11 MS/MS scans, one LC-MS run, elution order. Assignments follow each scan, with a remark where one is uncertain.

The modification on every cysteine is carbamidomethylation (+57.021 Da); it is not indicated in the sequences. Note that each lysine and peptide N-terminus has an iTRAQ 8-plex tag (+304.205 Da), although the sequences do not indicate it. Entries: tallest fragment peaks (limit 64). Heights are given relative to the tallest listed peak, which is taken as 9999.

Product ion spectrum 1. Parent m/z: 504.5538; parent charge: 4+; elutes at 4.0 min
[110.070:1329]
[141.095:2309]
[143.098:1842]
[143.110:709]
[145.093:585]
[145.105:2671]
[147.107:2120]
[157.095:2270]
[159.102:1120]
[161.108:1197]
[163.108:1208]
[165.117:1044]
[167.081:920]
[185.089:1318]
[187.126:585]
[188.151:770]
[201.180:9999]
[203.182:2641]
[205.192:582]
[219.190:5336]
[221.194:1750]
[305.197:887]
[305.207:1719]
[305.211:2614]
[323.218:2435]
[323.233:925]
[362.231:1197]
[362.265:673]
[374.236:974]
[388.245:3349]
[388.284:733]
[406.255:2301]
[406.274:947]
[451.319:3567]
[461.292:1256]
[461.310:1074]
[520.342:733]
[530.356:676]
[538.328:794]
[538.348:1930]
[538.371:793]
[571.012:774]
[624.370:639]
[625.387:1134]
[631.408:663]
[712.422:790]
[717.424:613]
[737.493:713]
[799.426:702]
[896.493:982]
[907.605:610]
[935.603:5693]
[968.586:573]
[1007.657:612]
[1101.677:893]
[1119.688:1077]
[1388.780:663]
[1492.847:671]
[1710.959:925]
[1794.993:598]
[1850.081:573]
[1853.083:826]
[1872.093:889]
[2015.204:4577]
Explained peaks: [(305.211, "whole tag"), (406.255, "b(1)+"), (451.319, "y(1)+"), (520.342, "y(2)-H2O+"), (538.348, "y(2)+"), (625.387, "y(3)+"), (712.422, "y(4)+"), (799.426, "y(5)+"), (896.493, "y(6)+"), (907.605, "a(3)+"), (935.603, "b(3)+"), (1101.677, "b(5)-H2O+"), (1119.688, "b(5)+")]
Proposed sequence: TPKPSPSSSSK [almost certain]
Mods: only the fixed ones
Mass error: +1.7 ppm
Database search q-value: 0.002
Order taken from the database: P2-K3, P4-S5

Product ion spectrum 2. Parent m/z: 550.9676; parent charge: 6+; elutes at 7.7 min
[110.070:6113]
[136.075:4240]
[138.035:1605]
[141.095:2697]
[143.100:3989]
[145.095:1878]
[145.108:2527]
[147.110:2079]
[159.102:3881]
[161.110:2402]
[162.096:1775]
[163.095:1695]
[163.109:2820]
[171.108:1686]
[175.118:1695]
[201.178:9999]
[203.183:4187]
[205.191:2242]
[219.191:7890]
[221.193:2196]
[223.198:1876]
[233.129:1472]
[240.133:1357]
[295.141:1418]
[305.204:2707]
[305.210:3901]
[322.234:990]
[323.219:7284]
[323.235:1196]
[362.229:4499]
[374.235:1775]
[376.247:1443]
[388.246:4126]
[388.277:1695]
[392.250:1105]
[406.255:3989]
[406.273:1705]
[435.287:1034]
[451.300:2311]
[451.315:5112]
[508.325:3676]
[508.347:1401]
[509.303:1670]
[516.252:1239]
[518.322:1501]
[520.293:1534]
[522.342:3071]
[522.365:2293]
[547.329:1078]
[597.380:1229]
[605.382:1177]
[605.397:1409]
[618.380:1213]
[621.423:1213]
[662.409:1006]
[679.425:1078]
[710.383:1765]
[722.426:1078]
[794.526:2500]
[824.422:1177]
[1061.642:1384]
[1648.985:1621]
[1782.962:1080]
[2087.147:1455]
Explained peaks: -
Proposed sequence: no reliable match

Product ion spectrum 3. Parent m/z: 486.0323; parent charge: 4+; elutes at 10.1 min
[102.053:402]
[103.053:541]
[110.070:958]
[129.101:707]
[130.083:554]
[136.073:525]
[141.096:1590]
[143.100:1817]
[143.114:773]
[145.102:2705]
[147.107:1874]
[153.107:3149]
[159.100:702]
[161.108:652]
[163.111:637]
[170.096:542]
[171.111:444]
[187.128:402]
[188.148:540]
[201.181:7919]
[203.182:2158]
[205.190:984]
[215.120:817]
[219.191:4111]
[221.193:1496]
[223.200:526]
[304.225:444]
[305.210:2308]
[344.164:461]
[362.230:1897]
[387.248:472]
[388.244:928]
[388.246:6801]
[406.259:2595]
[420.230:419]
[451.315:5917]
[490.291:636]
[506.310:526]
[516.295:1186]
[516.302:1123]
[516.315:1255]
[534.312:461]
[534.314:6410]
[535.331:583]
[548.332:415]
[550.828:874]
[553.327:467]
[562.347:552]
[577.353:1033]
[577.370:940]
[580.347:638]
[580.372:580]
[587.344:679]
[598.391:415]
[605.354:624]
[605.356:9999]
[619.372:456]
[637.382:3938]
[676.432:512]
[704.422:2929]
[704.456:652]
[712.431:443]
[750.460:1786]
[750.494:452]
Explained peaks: [(102.053, "imm E"), (305.210, "whole tag"), (406.259, "b(1)+"), (451.315, "y(1)+"), (550.828, "b(4)++"), (553.327, "b(2)+"), (580.372, "y(2)-H2O+"), (598.391, "y(2)+"), (712.431, "y(3)+")]
Proposed sequence: TFKDENFK [highly likely]
Mods: only the fixed ones
Mass error: -6.9 ppm
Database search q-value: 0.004
Order taken from the database: K3-D4
Apparently also in the isolation window: TQAVLGEK, 3+, precursor 485.30. Ions: b(2)+ 534.314, b(3)+ 605.354, y(3)+ 637.382, b(4)+ 704.422, y(4)+ 750.460

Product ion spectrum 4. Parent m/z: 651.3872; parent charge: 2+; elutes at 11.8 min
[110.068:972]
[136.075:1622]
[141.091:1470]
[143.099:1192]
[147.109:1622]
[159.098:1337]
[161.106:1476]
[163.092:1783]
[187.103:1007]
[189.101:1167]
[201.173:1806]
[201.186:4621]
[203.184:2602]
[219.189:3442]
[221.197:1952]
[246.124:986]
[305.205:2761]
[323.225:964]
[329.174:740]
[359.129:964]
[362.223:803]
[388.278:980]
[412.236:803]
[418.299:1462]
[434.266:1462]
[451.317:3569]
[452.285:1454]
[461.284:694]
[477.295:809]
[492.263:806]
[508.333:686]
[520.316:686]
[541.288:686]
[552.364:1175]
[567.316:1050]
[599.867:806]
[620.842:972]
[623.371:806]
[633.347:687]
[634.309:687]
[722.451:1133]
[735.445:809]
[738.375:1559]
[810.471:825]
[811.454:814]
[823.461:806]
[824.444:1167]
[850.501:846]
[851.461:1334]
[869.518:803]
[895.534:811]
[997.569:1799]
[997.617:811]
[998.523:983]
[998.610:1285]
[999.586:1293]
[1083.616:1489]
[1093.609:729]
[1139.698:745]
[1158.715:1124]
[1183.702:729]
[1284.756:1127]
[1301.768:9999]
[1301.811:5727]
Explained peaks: -
Proposed sequence: not identified

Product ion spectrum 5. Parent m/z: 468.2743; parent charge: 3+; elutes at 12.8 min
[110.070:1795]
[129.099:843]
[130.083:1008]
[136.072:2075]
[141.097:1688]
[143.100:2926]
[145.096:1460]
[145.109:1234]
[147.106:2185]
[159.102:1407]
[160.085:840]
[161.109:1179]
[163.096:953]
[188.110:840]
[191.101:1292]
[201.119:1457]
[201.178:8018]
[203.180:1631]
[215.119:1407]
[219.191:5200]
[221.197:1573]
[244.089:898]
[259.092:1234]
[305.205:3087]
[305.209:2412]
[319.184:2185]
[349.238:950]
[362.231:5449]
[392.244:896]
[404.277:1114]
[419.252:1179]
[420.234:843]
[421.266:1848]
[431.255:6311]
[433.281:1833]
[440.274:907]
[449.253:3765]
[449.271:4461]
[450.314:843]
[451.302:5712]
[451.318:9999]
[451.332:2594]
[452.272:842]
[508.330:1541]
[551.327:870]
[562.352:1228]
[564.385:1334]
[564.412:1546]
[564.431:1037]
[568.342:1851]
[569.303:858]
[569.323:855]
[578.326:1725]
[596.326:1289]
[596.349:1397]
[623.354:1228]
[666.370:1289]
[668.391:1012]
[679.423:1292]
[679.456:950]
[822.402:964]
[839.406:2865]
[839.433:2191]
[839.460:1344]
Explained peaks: [(362.231, "b(1)+"), (421.266, "a(2)+"), (431.255, "b(2)-H2O+"), (449.271, "b(2)+"), (451.318, "y(1)+"), (564.412, "y(2)+"), (568.342, "a(3)+"), (578.326, "b(3)-H2O+"), (596.326, "b(3)+"), (679.423, "y(3)+"), (822.402, "b(5)-NH3+"), (839.433, "b(5)+")]
Proposed sequence: GSFQDLK [highly likely]
Mods: only the fixed ones
Mass error: -4.7 ppm
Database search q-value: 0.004
Order taken from the database: none

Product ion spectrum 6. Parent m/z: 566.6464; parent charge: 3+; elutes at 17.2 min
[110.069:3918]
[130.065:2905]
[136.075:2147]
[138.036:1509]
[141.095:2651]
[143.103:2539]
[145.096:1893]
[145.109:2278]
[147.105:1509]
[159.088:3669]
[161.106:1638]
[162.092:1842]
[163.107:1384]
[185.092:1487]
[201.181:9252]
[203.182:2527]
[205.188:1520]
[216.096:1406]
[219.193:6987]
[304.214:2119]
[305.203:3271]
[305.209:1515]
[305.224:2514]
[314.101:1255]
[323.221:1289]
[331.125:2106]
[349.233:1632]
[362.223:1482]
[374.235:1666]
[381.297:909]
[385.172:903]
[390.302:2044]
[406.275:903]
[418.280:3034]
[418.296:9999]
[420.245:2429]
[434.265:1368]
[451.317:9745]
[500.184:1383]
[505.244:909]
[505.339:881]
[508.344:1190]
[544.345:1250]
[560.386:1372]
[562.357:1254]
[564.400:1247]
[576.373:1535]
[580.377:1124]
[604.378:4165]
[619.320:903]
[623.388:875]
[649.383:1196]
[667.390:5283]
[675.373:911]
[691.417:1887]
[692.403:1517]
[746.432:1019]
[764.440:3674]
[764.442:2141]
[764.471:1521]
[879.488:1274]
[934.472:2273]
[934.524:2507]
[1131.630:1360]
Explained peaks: [(331.125, "internal SQD"), (390.302, "a(1)+"), (418.296, "b(1)+"), (451.317, "y(1)+"), (562.357, "y(2)-H2O+"), (576.373, "a(2)+"), (604.378, "b(2)+"), (649.383, "y(3)-H2O+"), (667.390, "y(3)+"), (691.417, "b(3)+"), (746.432, "y(4)-H2O+"), (764.442, "y(4)+"), (879.488, "y(5)+")]
Proposed sequence: LWSQDPSEK [highly likely]
Mods: only the fixed ones
Mass error: -4.2 ppm
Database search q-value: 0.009
Organism: Arachis hypogaea
Order taken from the database: S7-E8

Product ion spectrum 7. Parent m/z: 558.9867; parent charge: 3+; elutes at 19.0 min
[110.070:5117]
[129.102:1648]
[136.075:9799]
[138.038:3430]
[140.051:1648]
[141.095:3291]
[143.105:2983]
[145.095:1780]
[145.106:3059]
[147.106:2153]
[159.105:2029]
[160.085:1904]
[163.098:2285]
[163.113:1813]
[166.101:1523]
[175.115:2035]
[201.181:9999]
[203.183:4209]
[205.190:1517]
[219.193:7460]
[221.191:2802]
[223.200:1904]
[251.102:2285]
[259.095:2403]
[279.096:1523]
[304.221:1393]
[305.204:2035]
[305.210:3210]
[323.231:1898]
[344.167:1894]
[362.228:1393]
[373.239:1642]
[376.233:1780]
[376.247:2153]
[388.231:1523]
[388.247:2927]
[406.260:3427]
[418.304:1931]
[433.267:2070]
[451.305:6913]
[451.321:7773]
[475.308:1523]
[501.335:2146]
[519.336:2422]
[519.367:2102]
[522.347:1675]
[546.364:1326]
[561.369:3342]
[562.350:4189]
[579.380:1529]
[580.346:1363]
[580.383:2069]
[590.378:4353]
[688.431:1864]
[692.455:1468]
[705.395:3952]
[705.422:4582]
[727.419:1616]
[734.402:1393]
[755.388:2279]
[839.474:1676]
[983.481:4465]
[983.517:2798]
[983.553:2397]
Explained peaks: -
Proposed sequence: unassigned

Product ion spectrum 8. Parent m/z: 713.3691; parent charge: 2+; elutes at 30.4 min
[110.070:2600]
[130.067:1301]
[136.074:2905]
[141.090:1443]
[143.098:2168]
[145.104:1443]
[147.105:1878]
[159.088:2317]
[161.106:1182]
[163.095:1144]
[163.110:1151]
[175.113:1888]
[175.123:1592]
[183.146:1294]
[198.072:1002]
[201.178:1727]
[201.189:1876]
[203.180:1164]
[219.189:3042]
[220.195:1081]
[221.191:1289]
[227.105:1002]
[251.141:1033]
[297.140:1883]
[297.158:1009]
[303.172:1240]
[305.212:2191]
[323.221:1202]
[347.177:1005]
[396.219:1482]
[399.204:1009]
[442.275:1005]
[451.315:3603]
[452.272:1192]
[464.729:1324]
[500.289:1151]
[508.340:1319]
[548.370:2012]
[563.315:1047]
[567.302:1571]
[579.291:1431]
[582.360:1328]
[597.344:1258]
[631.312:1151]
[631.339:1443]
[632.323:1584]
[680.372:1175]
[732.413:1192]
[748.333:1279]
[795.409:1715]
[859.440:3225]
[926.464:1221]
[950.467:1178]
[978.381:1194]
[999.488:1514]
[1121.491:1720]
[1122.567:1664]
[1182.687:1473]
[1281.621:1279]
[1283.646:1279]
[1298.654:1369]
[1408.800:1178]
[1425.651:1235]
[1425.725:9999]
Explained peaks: [(452.272, "b(1)+"), (500.289, "y(4)+"), (567.302, "b(2)+"), (631.312, "y(5)+"), (680.372, "b(3)+"), (795.409, "b(4)+"), (859.440, "y(7)+"), (926.464, "b(5)+"), (1122.567, "b(7)+"), (1425.725, "precursor+")]
Proposed sequence: FDLDMPVER [about even]

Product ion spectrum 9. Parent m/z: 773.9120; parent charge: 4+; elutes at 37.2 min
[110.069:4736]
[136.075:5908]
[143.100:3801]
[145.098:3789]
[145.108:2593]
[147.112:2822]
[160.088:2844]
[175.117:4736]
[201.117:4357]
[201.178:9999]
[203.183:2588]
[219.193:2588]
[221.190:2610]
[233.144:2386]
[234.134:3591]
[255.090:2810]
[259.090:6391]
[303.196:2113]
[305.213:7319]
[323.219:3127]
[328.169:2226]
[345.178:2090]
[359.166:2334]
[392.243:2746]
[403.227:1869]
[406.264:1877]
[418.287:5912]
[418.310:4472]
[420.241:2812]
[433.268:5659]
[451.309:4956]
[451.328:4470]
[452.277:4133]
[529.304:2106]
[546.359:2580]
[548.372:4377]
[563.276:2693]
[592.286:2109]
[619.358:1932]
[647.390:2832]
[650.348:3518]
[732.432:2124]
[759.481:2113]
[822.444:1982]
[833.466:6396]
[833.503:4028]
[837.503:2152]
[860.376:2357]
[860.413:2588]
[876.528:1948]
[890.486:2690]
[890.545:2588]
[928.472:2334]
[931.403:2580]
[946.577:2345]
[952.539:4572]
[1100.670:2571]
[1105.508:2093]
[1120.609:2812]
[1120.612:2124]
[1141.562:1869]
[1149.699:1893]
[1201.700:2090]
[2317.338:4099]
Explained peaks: [(305.213, "whole tag"), (451.309, "y(1)+"), (732.432, "b(3)+"), (833.466, "b(4)+"), (837.503, "y(5)+"), (1201.700, "b(8)+")]
Proposed sequence: IWQTGPLTQEDSEALPANGSIEK [about even]

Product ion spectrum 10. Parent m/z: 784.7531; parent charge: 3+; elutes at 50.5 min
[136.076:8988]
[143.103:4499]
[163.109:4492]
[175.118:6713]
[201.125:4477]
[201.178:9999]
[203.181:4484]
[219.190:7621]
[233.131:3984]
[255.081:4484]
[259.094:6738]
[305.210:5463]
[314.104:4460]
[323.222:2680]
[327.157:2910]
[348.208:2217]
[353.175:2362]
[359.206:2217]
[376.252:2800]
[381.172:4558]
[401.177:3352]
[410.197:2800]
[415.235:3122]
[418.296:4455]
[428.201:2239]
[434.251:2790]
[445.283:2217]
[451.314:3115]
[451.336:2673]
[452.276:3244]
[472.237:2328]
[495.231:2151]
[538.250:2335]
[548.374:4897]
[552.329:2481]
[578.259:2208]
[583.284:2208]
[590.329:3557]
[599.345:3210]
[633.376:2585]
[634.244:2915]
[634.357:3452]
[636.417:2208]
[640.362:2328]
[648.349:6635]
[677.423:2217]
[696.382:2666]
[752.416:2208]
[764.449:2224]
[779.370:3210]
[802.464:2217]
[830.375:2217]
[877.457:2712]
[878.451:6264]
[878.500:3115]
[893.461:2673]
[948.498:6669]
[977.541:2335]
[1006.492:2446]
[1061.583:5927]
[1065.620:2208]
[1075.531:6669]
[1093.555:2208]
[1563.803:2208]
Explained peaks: -
Proposed sequence: unidentified

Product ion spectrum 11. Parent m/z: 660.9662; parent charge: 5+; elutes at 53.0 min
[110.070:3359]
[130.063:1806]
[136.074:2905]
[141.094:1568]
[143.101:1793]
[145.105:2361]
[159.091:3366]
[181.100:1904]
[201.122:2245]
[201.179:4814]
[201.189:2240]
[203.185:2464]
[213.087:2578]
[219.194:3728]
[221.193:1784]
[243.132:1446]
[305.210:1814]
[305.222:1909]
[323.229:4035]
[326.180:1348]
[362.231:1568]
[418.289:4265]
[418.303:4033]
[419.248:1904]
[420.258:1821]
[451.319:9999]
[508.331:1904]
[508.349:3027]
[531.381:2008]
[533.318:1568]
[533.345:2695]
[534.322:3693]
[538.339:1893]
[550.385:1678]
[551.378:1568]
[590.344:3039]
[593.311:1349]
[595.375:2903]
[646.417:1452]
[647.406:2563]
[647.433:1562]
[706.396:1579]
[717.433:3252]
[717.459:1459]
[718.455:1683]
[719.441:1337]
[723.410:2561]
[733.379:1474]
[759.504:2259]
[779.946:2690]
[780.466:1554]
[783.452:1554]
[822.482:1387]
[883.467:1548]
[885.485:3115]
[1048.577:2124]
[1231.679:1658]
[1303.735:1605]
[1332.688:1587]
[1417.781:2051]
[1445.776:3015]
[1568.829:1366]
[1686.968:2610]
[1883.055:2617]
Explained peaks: -
Proposed sequence: unknown

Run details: The sample comes from Arachis hypogaea. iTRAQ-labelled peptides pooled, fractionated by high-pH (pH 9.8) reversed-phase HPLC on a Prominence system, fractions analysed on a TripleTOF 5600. Conditions of this sample: run type: fraction series; material: shell; extract: high-pH reversed-phase peptide fraction; itraq channels: mixed treatment conditions. Protease used: trypsin. The instrument used was TripleTOF 5600.